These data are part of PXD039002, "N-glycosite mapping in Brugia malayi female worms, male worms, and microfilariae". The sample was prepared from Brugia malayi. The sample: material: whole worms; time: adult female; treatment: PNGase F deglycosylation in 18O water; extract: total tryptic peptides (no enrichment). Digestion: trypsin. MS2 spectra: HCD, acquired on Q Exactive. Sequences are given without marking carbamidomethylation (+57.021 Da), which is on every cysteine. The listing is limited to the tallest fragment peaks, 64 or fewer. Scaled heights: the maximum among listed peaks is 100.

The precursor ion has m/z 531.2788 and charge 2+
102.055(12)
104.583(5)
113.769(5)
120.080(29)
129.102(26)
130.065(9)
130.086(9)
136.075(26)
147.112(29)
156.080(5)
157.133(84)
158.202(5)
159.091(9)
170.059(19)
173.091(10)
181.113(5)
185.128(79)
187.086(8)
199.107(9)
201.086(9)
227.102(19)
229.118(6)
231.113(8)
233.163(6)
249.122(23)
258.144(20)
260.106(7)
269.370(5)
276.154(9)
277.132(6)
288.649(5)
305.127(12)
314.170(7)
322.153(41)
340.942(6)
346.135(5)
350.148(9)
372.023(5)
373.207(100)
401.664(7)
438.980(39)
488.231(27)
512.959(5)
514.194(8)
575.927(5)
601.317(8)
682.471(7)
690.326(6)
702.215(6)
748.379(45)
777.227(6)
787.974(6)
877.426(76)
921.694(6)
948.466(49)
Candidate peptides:
* IAEFLDPEK: 99%
Monoisotopic mass: 1060.5441 Da
Intensity explained: 66%
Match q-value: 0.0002
Observed mass: 1060.543 Da
Residues the ladder does not order: none
Peak identities:
m/z 102.055: immonium E
m/z 120.080: immonium F
m/z 129.102: y1-H2O
m/z 130.086: y1-NH3
m/z 147.112: y1
m/z 157.133: a2
m/z 173.091: int(AE-CO)
m/z 185.128: b2
m/z 199.107: int(PE-CO)
m/z 201.086: int(AE)
m/z 227.102: int(PE)
m/z 229.118: int(LD)
m/z 258.144: y2-H2O
m/z 276.154: y2
m/z 314.170: b3
m/z 373.207: y3
m/z 488.231: y4
m/z 601.317: y5
m/z 748.379: y6
m/z 877.426: y7
m/z 948.466: y8